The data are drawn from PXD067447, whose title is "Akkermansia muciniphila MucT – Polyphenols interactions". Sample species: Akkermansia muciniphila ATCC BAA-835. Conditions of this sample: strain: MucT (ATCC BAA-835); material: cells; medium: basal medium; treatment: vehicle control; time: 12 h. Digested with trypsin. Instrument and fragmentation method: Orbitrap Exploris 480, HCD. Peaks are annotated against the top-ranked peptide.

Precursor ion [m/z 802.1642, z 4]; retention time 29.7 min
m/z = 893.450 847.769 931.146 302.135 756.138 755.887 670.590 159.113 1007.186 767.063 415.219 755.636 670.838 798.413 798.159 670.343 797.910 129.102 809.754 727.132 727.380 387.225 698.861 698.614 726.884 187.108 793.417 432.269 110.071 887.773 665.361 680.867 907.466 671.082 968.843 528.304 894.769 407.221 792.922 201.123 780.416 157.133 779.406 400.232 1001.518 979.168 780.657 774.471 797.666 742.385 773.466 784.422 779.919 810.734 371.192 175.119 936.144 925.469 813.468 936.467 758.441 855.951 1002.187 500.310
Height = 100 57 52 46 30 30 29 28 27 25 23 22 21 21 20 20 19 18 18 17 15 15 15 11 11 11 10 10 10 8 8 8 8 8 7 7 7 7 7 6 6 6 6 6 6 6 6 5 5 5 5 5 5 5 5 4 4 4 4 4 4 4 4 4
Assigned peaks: 110.071 (imm. H), 159.113 (a2), 175.119 (y1), 187.108 (b2), 302.135 (b3), 387.225 (a4), 400.232 (y3), 407.221 (y6(2+)), 415.219 (b4), 500.310 (a5), 528.304 (b5), 665.361 (b6), 726.884 (y25(4+)), 727.132 (y25(4+) isotope), 727.380 (y25(4+) 2nd isotope), 742.385 (y13(2+)), 755.636 (y26(4+)), 755.887 (y26(4+) isotope), 756.138 (y26(4+) 2nd isotope), 767.063 (y20(3+)), 779.406 (b7), 797.666 (parent-H2O(4+)), 797.910 (parent-NH3(4+)), 798.159 (parent-NH3(4+) isotope), 798.413 (b22(3+)), 809.754 (y21(3+)), 847.769 (y22(3+)), 855.951 (y15(2+)), 893.450 (y23(3+)), 907.466 (b8), 931.146 (y24(3+)), 936.144 (b25(3+)), 968.843 (y25(3+)), 1007.186 (y26(3+))
Likeliest peptide: SVDILHNQPFMGRNLLVSGANERQEQPR (probable)
Intensity explained: 72%
Cleavages seen: 12 of 27
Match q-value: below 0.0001
Protein: RNP-1 like RNA-binding protein (Amuc_0967, B2UQR4)
Stretches of unproven order: S1-V2, P9-R13, N14-L15, L16-E22, R23-E25, Q26-P27